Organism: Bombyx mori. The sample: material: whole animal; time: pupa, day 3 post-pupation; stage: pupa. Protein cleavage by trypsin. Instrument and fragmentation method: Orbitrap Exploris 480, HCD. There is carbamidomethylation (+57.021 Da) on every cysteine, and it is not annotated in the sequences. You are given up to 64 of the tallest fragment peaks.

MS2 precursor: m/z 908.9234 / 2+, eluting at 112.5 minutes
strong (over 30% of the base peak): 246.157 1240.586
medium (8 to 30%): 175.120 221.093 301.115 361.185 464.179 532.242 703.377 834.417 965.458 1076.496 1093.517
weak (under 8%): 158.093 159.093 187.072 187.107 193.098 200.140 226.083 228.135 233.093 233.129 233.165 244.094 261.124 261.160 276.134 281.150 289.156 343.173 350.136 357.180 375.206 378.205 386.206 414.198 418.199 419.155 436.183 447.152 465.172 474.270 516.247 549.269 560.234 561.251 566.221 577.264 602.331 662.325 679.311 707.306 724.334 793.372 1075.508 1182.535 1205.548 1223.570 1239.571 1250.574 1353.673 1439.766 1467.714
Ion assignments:
175.12	y1+
246.16	y2+
361.19	y3+
474.27	y4+
602.33	y5+
703.38	y6+
834.42	y7+
965.46	y8+
1093.52	y9+
1240.59	y10+
1353.67	y11+
1467.71	y12+
221.09	b2+
350.14	b3+
464.18	b4+
577.26	b5+
724.33	b6+
158.09	y1-NH3+
343.17	y3-H2O+
1075.51	y9-H2O+
1076.50	y9-NH3+
1223.57	y10-NH3+
447.15	b4-NH3+
560.23	b5-NH3+
707.31	b6-NH3+
193.10	a2+
436.18	a4+
549.27	a5+
187.07	int(GE)
200.14	int(NL-CO)
226.08	int(EN-H2O)
228.14	int(NL)
233.17	int(LF-CO)
244.09	int(EN)
261.16	int(LF)
276.13	int(FQ)
301.12	int(GEN)
357.18	int(ENL)
375.21	int(NLF)
414.20	int(GENL)
Candidates: {"YGENLFQMMTQLN[Deamidated]AR": 0.99}
Modifications: deamidation on N13; Chemical formula: C78H121N21O25S2; Share of listed intensity explained: 83%; Cleavages seen: 13 of 14; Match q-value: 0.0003; Observed mass: 1815.832 Da; Order taken from the database: Y1-G2